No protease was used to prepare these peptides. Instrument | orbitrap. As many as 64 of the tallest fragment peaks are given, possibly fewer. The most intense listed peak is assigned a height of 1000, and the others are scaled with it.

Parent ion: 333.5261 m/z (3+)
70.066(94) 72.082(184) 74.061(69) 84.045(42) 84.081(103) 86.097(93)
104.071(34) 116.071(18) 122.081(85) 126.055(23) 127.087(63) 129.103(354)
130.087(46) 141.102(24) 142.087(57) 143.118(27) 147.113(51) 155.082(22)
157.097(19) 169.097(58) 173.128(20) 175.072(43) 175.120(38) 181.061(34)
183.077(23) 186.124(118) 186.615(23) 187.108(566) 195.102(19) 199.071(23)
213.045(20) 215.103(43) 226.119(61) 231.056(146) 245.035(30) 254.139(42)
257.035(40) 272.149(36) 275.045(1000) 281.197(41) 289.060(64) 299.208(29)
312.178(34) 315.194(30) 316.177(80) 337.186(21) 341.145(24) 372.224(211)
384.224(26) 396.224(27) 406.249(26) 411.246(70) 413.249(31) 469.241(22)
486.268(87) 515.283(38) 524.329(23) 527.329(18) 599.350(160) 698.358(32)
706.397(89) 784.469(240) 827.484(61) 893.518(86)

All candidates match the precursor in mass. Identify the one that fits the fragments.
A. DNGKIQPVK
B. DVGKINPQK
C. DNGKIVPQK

Answer: B, DVGKINPQK.

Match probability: 99%
Peaks accounted for: 70.066 P immonium; 72.082 V immonium; 74.061 y1^2; 84.045 Q-NH3 immonium; 84.081 K-NH3 immonium; 86.097 L/I immonium; 129.103 y1-H2O; 130.087 y1-NH3; 147.113 y1; 186.615 y3^2; 187.108 a2; 215.103 b2; 299.208 internal GKI; 372.224 y3; 384.224 y7-NH3^2; 413.249 internal GKIN; 469.241 y4-NH3; 486.268 y4; 599.350 y5; 784.469 y7